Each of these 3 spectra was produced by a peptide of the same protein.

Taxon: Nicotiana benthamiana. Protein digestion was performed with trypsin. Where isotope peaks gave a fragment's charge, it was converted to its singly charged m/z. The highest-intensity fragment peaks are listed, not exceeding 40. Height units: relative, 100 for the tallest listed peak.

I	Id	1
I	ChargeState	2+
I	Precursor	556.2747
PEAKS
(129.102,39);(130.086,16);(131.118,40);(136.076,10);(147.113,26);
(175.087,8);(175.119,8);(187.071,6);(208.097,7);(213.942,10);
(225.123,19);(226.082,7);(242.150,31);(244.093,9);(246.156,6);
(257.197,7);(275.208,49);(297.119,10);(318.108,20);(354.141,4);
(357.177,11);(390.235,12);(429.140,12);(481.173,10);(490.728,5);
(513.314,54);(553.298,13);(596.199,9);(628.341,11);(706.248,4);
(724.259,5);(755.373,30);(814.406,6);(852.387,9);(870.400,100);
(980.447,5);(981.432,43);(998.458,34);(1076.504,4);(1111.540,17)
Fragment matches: 147.113 = y1 +K, 275.208 = y2 +K, 390.235 = y3 +D, 553.298 = y4 +Y, 755.373 = y5 +W[Oxidation], 870.400 = y6 +D, 998.458 = y7 +Q, 242.150 = b2 +IQ, 357.177 = b3 +D, 129.102 = y1-18, 130.086 = y1-17, 257.197 = y2-18, 852.387 = y6-18, 980.447 = y7-18, 981.432 = y7-17, 490.728 = y7-18^2+, 225.123 = b2-17, 1111.540 = precursor, 244.093 = QD internal, 318.108 = DW[Oxidation] internal, 481.173 = DW[Oxidation]Y internal, 596.199 = DW[Oxidation]YD internal, 136.076 = immonium Y
Putative peptide: IQDW[Oxidation]YDKK (confidence 90%)

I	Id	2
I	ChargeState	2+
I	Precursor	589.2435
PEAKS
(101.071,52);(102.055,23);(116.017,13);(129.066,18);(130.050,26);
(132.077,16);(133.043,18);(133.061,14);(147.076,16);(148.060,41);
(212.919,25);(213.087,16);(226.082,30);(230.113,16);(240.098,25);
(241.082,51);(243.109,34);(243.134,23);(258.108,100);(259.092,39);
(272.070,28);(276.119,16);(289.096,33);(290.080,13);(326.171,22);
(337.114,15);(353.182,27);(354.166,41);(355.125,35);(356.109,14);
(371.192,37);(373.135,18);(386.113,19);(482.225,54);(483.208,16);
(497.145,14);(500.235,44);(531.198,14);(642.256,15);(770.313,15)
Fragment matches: 148.060 = y1 +E, 276.119 = y2 +Q, 258.108 = b2 +QE, 371.192 = b3 +I, 500.235 = b4 +E, 130.050 = y1-18, 259.092 = y2-17, 373.135 = y3-17, 240.098 = b2-18, 241.082 = b2-17, 353.182 = b3-18, 354.166 = b3-17, 482.225 = b4-18, 483.208 = b4-17, 642.256 = b5-18, 770.313 = b6-18, 101.071 = a1, 230.113 = a2, 243.109 = QN internal, 243.134 = EI internal, 272.070 = EC[Carbamidomethyl]-18 internal, 289.096 = C[Carbamidomethyl]Q internal, 290.080 = EC[Carbamidomethyl] internal, 531.198 = C[Carbamidomethyl]QNQ internal, 102.055 = immonium E, 133.043 = immonium C(cam)
Putative peptide: QEIEC[Carbamidomethyl]QNQE (confidence 99%)

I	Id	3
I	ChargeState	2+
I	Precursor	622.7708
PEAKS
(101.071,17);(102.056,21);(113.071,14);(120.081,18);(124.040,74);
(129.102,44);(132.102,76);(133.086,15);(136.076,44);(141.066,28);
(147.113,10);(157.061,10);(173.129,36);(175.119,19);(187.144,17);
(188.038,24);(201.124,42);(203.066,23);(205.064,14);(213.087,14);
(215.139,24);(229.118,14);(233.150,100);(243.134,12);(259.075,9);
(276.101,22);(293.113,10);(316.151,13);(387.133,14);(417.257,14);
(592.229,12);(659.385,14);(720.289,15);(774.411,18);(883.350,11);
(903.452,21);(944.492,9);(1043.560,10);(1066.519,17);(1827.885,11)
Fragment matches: 132.102 = y1 +L, 233.150 = y2 +T, 203.066 = b2 +SD, 316.151 = b3 +L, 592.229 = b5 +EM[Oxidation], 720.289 = b6 +Q, 883.350 = b7 +Y, 215.139 = y2-18, 101.071 = immonium Q, 102.056 = immonium E, 136.076 = immonium Y
Putative peptide: SDLEM[Oxidation]QYETL (confidence 99%)

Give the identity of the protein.
Keratin, type I cytoskeletal 9 (KRT9, P35527, Homo sapiens).

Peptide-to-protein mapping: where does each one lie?
IQDWYDKK (185-192), SDLEMQYETL (272-281), QEIECQNQE (428-436).

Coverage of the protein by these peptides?
27/623 residues (4%).